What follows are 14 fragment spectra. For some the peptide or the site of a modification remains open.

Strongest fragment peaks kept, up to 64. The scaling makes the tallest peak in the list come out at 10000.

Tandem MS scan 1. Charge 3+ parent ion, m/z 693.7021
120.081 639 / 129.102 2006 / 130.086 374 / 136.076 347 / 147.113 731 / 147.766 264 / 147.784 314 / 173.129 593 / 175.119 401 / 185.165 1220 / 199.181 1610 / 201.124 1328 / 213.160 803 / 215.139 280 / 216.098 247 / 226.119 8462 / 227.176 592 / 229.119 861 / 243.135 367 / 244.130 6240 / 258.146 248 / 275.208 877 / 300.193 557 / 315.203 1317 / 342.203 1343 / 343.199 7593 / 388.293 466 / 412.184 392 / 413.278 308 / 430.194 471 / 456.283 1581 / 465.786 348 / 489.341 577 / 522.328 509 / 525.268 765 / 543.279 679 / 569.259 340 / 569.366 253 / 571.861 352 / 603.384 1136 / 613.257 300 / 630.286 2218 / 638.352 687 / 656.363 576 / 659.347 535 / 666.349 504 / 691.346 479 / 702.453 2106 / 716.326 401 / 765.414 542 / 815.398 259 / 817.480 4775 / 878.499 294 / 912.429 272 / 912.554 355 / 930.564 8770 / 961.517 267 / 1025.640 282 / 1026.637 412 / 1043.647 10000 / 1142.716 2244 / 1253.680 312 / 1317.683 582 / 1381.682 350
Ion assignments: -
Peptide candidates: none found

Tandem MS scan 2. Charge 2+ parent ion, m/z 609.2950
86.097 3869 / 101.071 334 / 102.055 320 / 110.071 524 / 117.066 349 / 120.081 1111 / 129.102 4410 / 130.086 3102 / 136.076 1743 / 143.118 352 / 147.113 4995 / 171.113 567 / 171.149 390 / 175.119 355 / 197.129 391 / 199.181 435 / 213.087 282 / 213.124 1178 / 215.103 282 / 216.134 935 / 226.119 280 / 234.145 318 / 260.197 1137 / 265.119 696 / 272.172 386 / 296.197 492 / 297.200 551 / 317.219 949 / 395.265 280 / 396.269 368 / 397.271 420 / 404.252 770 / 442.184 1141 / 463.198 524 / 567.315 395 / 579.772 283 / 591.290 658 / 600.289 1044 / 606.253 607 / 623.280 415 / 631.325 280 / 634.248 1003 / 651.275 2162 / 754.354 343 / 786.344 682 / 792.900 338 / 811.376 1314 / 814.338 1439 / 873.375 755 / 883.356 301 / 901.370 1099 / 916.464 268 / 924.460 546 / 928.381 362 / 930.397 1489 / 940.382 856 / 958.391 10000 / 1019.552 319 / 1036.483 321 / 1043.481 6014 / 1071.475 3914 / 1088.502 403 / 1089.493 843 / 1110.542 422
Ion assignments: -
Peptide candidates: unidentified

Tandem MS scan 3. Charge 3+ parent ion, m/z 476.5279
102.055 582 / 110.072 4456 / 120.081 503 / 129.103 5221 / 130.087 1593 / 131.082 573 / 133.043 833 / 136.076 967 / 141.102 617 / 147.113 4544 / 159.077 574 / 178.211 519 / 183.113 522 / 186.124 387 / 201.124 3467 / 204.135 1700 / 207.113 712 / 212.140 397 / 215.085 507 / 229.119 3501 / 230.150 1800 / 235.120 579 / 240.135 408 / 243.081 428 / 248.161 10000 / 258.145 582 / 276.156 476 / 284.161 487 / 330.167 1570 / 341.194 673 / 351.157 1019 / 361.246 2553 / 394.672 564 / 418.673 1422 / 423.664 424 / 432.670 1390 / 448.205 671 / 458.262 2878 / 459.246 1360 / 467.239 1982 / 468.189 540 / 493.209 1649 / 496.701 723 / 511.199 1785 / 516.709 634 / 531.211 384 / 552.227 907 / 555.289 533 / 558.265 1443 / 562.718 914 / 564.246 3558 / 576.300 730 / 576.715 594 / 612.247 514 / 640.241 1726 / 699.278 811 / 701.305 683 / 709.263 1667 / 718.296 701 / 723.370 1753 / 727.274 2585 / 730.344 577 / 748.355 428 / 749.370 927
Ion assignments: -
Peptide candidates: unidentified

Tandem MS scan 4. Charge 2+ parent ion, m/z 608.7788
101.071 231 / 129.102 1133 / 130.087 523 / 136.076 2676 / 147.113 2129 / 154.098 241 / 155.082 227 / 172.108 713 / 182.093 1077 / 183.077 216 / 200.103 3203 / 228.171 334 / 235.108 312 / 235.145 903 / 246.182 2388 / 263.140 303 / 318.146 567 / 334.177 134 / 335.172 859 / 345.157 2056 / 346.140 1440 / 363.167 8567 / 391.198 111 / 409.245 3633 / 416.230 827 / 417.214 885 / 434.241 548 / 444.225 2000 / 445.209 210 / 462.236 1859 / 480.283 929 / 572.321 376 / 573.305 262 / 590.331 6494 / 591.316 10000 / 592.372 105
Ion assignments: -
Peptide candidates: unknown

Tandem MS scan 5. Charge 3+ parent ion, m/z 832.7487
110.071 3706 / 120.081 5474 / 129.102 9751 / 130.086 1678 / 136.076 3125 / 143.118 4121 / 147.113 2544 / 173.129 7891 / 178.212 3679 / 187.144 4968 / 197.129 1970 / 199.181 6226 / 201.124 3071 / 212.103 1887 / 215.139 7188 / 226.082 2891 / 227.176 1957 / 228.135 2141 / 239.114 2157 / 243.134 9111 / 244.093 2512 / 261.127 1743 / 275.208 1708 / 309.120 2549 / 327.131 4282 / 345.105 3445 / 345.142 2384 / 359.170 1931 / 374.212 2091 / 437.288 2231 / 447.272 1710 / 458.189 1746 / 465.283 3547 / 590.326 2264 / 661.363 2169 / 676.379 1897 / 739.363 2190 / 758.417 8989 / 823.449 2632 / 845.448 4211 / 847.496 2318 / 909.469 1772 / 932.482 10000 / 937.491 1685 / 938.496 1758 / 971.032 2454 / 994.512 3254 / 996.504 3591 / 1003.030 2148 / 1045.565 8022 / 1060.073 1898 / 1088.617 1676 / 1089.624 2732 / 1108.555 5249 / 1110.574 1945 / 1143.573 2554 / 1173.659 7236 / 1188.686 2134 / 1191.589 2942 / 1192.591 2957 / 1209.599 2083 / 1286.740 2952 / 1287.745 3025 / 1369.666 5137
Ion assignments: -
Peptide candidates: unknown

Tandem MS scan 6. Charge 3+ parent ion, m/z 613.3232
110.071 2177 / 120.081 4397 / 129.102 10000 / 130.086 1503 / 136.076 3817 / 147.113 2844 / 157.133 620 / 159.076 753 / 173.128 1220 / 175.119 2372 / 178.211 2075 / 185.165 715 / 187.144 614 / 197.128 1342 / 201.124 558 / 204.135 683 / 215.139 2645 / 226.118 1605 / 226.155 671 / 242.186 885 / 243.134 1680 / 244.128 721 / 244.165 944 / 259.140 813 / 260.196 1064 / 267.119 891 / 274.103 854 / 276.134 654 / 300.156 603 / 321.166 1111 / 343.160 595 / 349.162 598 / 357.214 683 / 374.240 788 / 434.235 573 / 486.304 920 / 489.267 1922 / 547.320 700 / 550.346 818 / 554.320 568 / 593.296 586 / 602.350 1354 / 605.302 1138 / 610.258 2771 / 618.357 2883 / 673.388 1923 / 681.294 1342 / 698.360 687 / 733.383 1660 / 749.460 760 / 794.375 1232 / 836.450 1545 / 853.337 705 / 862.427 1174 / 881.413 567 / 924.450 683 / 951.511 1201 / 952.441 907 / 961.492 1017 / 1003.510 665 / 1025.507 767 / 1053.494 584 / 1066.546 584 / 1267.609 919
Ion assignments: y(1)-H2O = 129.102, immonium Y = 136.076, y(1) = 147.113, immonium H = 110.071, y(6) = 673.388, b(2)-H2O = 226.118, y(7) = 836.450, y(1)-NH3 = 130.086, y(2) = 260.196, y(2)-H2O = 242.186, y(3) = 374.240, b(2) = 244.128, b(3) = 357.214, internal IN[Deamidated]A = 300.156
Peptide candidates:
- KN[Deamidated]LHTLT[Phospho]LYIN[Deamidated]ANLK	very low
- KNLHT[Phospho]LTLYIN[Deamidated]ANLK isolated at M+1	very low
- KN[Deamidated]LHT[Phospho]LTLYIN[Deamidated]ANLK	very low
- KN[Deamidated]LHTLTLY[Phospho]IN[Deamidated]ANLK	very low

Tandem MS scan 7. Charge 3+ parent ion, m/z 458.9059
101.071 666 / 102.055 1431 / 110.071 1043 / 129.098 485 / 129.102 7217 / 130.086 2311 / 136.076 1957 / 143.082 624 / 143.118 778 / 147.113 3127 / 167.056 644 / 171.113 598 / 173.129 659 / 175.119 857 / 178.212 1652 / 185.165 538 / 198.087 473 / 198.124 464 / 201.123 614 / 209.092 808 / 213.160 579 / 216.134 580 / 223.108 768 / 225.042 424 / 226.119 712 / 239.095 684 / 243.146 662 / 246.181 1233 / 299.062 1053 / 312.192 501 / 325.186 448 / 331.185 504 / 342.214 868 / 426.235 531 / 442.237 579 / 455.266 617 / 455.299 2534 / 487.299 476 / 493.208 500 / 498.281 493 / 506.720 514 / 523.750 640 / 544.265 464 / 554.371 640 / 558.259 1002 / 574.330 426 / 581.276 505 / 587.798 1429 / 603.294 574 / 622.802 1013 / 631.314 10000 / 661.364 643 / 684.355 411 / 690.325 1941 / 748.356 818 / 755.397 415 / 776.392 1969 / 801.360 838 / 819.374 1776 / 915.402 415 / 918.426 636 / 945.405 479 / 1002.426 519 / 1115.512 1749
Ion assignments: y(10)^2 = 631.314, y(1)-H2O = 129.102, y(1) = 147.113, y(1)-NH3 = 130.086, immonium Y = 136.076, b(9) = 1115.512, y(10)-NH3^2 = 622.802, b(9)^2 = 558.259, b(6) = 801.360, y(7) = 918.426, b(8) = 1002.426, b(8)-NH3^2 = 493.208
Peptide candidates:
- ITKNTY[Phospho]SNIIK	high
Modified residues: phosphorylation on Y6

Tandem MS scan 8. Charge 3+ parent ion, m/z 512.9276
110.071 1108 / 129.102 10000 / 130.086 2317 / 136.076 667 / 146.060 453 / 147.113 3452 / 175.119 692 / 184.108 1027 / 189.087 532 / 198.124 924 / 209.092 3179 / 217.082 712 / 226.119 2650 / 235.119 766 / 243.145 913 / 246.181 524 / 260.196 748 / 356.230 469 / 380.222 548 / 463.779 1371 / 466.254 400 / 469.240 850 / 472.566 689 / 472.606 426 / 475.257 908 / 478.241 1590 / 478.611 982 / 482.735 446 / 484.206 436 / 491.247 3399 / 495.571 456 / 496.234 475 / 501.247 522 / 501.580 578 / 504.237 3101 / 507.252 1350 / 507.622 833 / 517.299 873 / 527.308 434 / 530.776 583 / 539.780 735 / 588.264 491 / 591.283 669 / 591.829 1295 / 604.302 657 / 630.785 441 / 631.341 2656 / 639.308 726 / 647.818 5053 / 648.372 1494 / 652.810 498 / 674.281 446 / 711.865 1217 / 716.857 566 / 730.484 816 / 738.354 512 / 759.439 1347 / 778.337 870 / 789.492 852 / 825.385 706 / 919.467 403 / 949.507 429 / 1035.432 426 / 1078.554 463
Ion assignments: -
Peptide candidates: unknown

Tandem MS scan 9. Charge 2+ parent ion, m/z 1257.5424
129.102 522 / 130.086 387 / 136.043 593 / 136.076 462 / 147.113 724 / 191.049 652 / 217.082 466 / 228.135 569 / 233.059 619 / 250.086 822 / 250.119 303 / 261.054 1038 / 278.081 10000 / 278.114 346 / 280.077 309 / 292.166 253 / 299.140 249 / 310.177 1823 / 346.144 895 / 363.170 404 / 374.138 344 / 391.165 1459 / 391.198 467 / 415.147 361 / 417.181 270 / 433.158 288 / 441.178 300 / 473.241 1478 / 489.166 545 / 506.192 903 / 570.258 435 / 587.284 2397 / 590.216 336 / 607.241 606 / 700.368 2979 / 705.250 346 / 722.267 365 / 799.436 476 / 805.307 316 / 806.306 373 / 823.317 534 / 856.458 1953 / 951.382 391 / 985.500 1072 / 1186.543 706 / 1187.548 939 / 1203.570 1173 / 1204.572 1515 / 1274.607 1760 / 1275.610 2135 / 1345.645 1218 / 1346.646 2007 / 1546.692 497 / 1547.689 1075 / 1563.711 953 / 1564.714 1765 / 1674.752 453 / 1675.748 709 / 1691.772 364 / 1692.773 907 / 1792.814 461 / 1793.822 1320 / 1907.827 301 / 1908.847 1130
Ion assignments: -
Peptide candidates: no peptide assigned

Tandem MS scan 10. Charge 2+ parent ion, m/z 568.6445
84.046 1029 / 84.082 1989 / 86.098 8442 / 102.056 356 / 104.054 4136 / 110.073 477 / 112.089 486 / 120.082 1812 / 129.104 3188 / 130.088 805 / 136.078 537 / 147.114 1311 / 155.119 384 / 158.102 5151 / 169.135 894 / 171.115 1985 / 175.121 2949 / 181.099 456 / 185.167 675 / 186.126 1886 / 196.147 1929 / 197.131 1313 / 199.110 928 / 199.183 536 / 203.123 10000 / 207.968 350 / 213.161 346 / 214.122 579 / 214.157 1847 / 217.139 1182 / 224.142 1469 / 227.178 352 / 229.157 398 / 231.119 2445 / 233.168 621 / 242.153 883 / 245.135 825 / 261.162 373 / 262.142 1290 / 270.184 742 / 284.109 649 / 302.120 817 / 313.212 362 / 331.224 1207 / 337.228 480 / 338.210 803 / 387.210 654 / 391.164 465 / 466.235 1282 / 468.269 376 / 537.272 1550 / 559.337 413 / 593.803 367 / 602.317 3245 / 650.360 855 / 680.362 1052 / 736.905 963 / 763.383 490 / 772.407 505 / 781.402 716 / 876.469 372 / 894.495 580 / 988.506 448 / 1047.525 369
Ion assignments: -
Peptide candidates: unidentified

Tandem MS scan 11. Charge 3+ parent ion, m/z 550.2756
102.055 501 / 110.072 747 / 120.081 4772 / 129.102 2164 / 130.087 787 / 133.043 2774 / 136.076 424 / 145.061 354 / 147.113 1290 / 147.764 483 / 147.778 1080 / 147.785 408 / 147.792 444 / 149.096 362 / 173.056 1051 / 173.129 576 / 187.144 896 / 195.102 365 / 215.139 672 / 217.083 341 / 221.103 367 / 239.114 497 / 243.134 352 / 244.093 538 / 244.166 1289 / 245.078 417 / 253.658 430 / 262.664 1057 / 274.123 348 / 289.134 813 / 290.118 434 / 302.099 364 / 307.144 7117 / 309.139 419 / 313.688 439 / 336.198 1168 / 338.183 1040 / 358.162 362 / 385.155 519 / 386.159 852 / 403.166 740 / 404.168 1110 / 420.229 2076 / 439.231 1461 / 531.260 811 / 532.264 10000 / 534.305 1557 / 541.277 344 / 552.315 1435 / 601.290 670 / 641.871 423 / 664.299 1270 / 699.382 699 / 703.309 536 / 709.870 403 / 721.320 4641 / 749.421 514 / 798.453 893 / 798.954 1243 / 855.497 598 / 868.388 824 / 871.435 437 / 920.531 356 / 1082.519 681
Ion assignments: -
Peptide candidates: unassigned

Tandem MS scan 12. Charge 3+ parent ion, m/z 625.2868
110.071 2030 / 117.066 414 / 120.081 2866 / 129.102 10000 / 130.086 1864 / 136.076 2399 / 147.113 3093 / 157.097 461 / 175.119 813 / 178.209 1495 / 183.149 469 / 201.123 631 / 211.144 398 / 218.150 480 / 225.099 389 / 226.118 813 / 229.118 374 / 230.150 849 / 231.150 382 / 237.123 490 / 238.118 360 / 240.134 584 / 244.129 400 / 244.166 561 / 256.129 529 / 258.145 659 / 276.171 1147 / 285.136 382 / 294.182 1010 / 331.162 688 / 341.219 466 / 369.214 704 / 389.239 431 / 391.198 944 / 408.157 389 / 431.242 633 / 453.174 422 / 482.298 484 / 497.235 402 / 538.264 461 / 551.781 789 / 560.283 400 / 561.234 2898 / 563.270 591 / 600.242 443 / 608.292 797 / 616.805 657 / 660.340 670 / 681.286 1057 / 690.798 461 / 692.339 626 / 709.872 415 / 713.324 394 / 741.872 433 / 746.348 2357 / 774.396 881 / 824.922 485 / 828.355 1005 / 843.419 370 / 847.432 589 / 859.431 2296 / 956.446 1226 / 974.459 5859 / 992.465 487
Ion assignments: -
Peptide candidates: no peptide assigned

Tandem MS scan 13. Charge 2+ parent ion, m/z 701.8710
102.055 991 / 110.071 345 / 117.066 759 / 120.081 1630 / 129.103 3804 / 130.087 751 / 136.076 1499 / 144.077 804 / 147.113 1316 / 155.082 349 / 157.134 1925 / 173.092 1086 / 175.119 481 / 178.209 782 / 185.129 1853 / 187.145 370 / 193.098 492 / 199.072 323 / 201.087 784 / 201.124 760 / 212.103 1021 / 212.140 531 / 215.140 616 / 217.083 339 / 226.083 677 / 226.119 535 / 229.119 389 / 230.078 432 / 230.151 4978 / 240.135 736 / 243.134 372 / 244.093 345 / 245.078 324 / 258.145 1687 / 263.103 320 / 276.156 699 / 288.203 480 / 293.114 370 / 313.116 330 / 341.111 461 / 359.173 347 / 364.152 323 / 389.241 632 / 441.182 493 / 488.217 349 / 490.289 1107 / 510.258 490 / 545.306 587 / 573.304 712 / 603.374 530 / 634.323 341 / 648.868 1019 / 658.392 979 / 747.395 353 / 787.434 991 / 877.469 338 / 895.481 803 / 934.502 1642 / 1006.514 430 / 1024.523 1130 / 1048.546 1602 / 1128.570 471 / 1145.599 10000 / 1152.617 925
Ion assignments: -
Peptide candidates: no confident match

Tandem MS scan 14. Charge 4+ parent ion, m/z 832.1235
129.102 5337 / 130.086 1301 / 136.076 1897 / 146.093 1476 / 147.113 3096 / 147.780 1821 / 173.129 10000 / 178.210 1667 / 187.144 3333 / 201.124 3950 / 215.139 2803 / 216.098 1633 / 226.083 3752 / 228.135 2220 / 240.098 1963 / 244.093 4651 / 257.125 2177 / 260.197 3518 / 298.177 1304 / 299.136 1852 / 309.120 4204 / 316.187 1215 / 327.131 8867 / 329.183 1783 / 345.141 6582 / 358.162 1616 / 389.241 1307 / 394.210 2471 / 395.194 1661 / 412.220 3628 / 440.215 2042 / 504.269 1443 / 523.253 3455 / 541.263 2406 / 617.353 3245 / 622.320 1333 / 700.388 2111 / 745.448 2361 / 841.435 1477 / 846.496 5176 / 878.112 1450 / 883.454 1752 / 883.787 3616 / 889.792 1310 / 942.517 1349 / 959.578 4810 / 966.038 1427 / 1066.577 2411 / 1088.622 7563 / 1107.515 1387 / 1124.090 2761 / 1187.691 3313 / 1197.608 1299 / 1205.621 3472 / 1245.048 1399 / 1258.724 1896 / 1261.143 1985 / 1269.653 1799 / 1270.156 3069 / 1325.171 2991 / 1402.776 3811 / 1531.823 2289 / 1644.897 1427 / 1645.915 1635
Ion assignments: -
Peptide candidates: not identified

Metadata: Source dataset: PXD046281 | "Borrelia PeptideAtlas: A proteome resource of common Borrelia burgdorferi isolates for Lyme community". The sample was obtained from Borreliella burgdorferi.